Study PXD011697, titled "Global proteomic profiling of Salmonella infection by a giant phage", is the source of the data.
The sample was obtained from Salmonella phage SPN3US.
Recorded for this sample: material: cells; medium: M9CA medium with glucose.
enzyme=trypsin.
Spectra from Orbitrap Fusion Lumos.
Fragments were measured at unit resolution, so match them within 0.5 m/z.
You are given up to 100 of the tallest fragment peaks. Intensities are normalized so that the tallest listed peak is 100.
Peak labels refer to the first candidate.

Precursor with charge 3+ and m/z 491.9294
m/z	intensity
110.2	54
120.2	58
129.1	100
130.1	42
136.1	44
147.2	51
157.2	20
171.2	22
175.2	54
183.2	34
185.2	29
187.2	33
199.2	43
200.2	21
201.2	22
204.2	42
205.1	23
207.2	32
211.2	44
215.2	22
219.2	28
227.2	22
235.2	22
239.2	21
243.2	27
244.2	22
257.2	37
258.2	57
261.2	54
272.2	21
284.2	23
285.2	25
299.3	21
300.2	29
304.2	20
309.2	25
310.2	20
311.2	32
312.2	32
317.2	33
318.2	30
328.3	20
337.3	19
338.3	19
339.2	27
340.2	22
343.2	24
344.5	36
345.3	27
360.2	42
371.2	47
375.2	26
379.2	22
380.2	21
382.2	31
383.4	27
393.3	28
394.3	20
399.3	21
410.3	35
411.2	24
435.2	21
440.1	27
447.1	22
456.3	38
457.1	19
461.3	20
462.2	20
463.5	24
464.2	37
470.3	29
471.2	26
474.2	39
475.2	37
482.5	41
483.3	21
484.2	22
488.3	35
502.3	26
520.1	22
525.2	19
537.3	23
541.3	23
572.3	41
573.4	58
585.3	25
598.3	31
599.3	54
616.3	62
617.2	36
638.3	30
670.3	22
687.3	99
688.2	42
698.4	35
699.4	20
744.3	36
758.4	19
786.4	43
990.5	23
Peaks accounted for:
b2+ or y1-H2O+ 129.1
y7+ 687.3
y6+ 616.3
b3+ 258.2
y3+ 261.2
y1+ 147.2
b4+ 371.2
y8+ 786.4
y4+ 360.2
y2+ 204.2
y7++ or b7++ 344.5
y5+ 488.3
y6-H2O+ or b12-H2O++ 598.3
y5-H2O+ 470.3
y4-NH3+ or a4+ 343.2
b6+ 541.3
y10+ 990.5
b5+ 484.2
Candidates, best first:
  AGELIGM[Oxidation]VAQQVGGK (99%)
Chemical formula: C62H108N18O21S
Precursor mass error: +0.4 ppm
Share of listed intensity explained: 26%
Backbone bonds with an ion: 12 of 14
Precursor neutral mass: 1472.766 Da
Residues whose order the peaks leave open: A1-E3